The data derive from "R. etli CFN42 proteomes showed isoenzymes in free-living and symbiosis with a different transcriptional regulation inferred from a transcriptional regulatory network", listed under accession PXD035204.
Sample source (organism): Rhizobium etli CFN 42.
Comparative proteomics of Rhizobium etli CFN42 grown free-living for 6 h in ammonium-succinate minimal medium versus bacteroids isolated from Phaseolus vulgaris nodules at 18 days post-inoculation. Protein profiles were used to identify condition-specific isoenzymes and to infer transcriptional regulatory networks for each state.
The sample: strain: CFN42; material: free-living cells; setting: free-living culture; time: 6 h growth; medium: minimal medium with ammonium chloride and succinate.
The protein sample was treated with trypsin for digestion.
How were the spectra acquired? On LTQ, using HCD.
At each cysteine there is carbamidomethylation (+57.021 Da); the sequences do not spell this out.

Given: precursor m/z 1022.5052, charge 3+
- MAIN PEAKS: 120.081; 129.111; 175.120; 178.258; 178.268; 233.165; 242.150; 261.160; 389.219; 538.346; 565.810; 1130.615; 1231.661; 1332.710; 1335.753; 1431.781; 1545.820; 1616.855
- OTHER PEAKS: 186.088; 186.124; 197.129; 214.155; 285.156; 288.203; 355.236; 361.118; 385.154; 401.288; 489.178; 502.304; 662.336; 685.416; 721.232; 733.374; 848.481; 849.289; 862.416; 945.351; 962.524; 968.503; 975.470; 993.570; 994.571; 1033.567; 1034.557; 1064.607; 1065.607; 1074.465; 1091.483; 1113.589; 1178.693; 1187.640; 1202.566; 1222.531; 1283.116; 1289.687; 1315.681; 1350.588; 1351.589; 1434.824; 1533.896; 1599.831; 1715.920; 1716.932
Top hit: FLQLCAEDNMQVANVTTPANYFHILR
P(correct): 0.99
Not ruled out: -
Precursor error: +1.3 ppm; Share of listed intensity explained: 77%; Bonds covered: 23 of 25; Protein: 2-oxoglutarate dehydrogenase E1 component (sucA, Q2K3F2)
Fragment ions: 120.081 -> F immonium; 175.120 -> y1; 186.088 -> internal-AN; 214.155 -> internal-LQ-CO; 233.165 -> a2; 242.150 -> internal-LQ; 261.160 -> b2; 285.156 -> internal-VAN; 288.203 -> y2; 355.236 -> internal-LQL; 361.118 -> internal-CAE; 389.219 -> b3; 401.288 -> y3; 489.178 -> internal-DNMQ; 502.304 -> b4; 538.346 -> y4; 565.810 -> y9++; 662.336 -> b5; 685.416 -> y5; 733.374 -> b6; 848.481 -> y6; 862.416 -> b7; 962.524 -> y7; 1033.567 -> y8; 1074.465 -> b9-NH3; 1091.483 -> b9; 1113.589 -> y9-NH3; 1130.615 -> y9; 1222.531 -> b10; 1231.661 -> y10; 1315.681 -> y11-NH3; 1332.710 -> y11; 1350.588 -> b11; 1351.589 -> b11 isotope; 1431.781 -> y12; 1545.820 -> y13; 1599.831 -> y14-NH3; 1616.855 -> y14; 1715.920 -> y15; 1716.932 -> y15 isotope